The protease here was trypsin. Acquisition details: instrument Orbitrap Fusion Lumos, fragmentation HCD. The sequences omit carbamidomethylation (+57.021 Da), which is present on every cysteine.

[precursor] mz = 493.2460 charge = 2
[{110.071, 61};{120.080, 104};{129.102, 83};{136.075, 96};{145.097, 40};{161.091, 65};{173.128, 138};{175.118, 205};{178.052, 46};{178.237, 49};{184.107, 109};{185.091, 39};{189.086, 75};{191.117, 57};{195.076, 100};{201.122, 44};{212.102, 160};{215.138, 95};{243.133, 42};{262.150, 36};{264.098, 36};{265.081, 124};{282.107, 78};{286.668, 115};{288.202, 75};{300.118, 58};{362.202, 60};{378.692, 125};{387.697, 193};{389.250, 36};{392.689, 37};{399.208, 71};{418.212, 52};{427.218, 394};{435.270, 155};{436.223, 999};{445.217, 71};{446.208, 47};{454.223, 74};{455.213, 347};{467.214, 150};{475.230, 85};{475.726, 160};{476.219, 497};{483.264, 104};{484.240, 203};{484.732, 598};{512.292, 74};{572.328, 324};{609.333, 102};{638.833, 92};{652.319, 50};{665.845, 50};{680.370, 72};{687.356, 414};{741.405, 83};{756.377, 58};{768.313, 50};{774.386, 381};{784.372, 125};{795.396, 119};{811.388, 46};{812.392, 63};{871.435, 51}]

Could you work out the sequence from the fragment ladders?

Converting the precursor at m/z 493.2460 (2+) to neutral mass gives 984.477 Da.

y ladder as read from the C-terminus, with water plus a proton (19.018) as the base:
y1 175.118: +156.100 = R
y2 288.202: +113.084 = L/I
y3 435.270: +147.068 = F
y4 572.328: +137.058 = H
y5 687.356: +115.028 = D
y6 774.386: +87.030 = S
y7 871.435: +97.049 = P
The gap from the last y ion to the whole peptide (MH+) is 114.05, which corresponds to N

This spectrum was matched to NPSDHFLR, which has a computed mass of 984.478 Da. Note that the steps do not separate L from I.

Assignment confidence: 99%
Ion assignments: y1 = 175.118, y2 = 288.202, y3 = 435.270, y4 = 572.328, y4 2+ = 286.668, y5 = 687.356, y6 = 774.386, y6 2+ = 387.697, y7 = 871.435, y7 2+ = 436.223, b2 = 212.102, y6-H2O = 756.377, y6-H2O 2+ = 378.692, y7-H2O 2+ = 427.218, b2-NH3 = 195.076, b3-NH3 = 282.107, a2 = 184.107, parent-H2O 2+ = 484.240, parent-NH3 2+ = 484.732, int PS = 185.091, int PSD = 300.118, immonium H = 110.071, immonium F = 120.080